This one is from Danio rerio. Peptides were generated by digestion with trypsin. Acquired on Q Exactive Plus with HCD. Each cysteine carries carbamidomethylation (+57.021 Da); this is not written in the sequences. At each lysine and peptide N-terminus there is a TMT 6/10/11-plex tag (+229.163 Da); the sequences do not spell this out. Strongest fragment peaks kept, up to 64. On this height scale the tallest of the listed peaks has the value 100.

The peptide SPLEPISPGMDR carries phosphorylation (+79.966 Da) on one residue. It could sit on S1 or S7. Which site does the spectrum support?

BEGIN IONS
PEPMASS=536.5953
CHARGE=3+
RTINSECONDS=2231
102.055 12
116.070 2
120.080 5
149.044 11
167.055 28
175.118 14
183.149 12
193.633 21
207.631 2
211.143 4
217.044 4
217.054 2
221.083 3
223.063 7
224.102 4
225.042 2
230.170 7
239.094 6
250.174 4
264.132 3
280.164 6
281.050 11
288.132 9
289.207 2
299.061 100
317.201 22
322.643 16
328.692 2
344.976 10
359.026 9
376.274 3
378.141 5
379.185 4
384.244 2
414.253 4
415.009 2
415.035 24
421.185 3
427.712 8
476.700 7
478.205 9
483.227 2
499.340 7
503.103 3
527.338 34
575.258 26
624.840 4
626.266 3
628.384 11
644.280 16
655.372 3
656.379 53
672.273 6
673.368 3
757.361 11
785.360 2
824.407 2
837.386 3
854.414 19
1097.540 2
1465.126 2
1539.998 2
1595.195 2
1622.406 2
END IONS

Localized to S7: SPLEPIS(+79.97)PGMDR. When tested against b1 at 317.201, b3 at 527.338 and b4 at 656.379, the placement at S7 holds and the placement at S1 does not.

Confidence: 0.99
Annotation:
175.118	y1
421.185	y3
478.205	y4
575.258	y5
288.132	y5++
476.700	y8++
317.201	b1
414.253	b2
527.338	b3
656.379	b4
644.280	y6-H3PO4
322.643	y6-H3PO4++
757.361	y7-H3PO4
379.185	y7-H3PO4++
854.414	y8-H3PO4
427.712	y8-H3PO4++
289.207	a1
499.340	a3
628.384	a4
183.149	internal-PL-CO
211.143	internal-PL
378.141	internal-PIS(+79.97)
102.055	immonium E
230.170	intact tag